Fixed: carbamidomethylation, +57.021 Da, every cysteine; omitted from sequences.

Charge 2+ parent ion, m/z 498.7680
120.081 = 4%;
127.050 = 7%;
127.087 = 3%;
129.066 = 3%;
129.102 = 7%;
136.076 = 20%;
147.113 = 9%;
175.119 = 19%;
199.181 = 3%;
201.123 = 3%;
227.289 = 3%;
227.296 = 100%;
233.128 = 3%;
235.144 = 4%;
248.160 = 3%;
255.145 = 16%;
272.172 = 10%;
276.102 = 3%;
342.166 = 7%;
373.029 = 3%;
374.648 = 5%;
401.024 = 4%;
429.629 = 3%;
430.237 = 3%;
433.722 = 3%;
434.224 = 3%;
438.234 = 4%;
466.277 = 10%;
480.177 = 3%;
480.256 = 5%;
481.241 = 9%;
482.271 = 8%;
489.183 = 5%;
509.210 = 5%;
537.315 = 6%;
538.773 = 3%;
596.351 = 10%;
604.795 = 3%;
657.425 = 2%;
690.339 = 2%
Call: GAM[Oxidation]ALAPPPR
How sure: 99%
Could also be: n/a
Elemental formula: C43H73N13O12S | Calculated monoisotopic mass: 995.5222 Da | Explained intensity: 20% | Source protein: Growth/differentiation factor 10 (GDF10, P55107) | Neutral mass: 995.521 Da
Identified fragments:
| m/z | ion |
|---|---|
| 175.119 | y1 |
| 272.172 | y2 |
| 466.277 | y4 |
| 537.315 | y5 |
| 129.066 | b2 |
| 276.102 | b3 |
| 255.145 | y2-NH3 |

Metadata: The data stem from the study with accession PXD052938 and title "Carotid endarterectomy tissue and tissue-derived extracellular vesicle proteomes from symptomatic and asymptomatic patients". Sample from Homo sapiens. Proteolysis was carried out with trypsin. Acquisition: HCD on Orbitrap Exploris 480.